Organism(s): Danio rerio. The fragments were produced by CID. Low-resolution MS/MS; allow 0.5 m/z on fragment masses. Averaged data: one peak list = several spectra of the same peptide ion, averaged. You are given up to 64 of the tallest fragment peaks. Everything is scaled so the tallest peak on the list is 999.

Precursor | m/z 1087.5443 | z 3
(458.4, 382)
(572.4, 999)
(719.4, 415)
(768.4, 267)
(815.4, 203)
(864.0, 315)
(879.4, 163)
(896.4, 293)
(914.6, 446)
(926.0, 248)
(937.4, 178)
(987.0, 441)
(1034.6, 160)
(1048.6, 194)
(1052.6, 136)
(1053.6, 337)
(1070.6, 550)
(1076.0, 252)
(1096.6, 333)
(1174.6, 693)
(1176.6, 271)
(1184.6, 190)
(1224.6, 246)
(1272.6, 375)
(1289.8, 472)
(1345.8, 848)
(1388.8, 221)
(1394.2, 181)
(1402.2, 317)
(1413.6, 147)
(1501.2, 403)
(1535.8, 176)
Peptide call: QIDAGSGSVVGVNDLNQAFVLQDDVFNPVSR (good)
Modified residues: none; Molecular formula: C141H222N40O49; Theoretical neutral mass: 3259.6109 Da; Backbone bonds with an ion: 12 of 30; Order not fixed by the main ion series: Q1-V9, G11-V12, D14-A18, D23-V25, P28-R31
Marked peaks: 458.4 = y4, 572.4 = y5, 719.4 = y6, 768.4 = y13++, 815.4 = b9, 896.4 = b10-H2O, 914.6 = b10, 937.4 = b19++, 1048.6 = y9, 1052.6 = b12-H2O, 1053.6 = b12-NH3, 1070.6 = b12, 1176.6 = y10, 1184.6 = b13, 1289.8 = y11, 1388.8 = y12, 1402.2 = b27++, 1535.8 = y13